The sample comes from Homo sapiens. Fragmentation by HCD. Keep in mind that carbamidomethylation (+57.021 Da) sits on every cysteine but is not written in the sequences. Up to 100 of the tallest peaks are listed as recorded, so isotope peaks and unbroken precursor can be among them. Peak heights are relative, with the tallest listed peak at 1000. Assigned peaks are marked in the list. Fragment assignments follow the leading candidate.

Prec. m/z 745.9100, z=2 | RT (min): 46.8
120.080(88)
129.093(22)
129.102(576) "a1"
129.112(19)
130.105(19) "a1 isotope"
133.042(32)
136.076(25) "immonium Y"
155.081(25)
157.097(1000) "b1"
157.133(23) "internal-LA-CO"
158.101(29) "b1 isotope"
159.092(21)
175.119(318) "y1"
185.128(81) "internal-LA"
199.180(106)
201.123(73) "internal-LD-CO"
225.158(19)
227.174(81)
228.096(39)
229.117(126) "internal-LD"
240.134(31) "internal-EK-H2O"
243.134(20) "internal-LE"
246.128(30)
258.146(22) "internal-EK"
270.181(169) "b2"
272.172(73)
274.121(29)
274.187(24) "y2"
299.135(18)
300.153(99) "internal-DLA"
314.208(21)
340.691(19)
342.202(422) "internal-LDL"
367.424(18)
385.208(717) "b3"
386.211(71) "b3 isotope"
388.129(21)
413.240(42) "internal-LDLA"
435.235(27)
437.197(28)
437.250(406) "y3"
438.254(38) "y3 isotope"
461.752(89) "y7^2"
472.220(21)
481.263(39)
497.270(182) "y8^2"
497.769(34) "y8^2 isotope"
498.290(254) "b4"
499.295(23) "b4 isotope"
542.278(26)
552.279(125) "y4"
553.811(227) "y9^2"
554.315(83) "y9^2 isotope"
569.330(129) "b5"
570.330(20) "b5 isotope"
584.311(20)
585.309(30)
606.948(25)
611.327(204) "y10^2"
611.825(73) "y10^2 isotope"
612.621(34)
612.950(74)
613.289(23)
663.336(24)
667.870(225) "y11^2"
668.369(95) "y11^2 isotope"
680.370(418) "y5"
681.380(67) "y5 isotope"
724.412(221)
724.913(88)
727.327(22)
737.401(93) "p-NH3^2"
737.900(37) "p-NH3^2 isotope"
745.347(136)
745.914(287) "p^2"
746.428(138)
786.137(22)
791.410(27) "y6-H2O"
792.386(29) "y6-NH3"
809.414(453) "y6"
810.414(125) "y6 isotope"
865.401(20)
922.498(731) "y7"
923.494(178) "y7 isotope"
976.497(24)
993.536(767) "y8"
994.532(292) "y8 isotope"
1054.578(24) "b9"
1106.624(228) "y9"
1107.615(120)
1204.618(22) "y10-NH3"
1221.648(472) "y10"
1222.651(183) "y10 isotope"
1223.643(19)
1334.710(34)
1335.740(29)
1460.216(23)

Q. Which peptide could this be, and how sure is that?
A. (+43.01)-LLDLALEKDYVR
Chance of being right: 90%